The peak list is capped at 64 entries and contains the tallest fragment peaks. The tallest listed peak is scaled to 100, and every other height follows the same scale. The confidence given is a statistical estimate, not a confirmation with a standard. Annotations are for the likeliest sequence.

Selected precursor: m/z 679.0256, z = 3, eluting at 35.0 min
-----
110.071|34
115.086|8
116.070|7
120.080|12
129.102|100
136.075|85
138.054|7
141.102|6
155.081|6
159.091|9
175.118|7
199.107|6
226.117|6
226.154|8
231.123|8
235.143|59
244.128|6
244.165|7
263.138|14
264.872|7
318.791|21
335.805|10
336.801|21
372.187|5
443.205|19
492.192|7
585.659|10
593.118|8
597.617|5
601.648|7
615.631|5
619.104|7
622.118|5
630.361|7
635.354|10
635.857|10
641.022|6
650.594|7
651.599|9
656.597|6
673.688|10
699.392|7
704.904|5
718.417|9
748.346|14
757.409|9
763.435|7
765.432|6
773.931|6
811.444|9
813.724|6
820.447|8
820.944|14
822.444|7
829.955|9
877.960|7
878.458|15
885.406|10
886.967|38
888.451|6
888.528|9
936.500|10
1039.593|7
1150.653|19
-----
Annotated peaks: 492.192 -> y4, 748.346 -> y7 +GAK, 885.406 -> y8 +H, 443.205 -> y8 2+, 822.444 -> y14 2+, 886.967 -> y15 2+ +E, 936.500 -> y16 2+ +V, 263.138 -> b2 +YV, 1150.653 -> b9, 829.955 -> b14 2+, 877.960 -> y15-H2O 2+, 878.458 -> y15-NH3 2+, 635.354 -> b10-H2O 2+, 699.392 -> b12-H2O 2+, 763.435 -> b13-H2O 2+, 820.944 -> b14-H2O 2+, 235.143 -> a2, 244.128 -> int. KD, 372.187 -> int. GAKD, 110.071 -> immonium H, 120.080 -> immonium F, 136.075 -> immonium Y, 635.857 -> b10-H2O 2+ iso1
Candidate peptides:
1) YVEFTRILKHGAKDKDD (90%)
Intensity explained: 50%; Bond coverage: 7 of 16; Precursor neutral mass: 2034.055 Da; Order not fixed by the main ion series: F4-K9, G11-K13, K15-D17

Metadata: The sample was sourced from Homo sapiens. The sample: material: tumor tissue; clinical group: clear cell renal cell carcinoma; extract: HLA class II peptides (Tü39 and L243 immunoprecipitation). No digest: the peptides were measured without adding a protease. The instrument in this experiment was LTQ Orbitrap; ions were fragmented by HCD.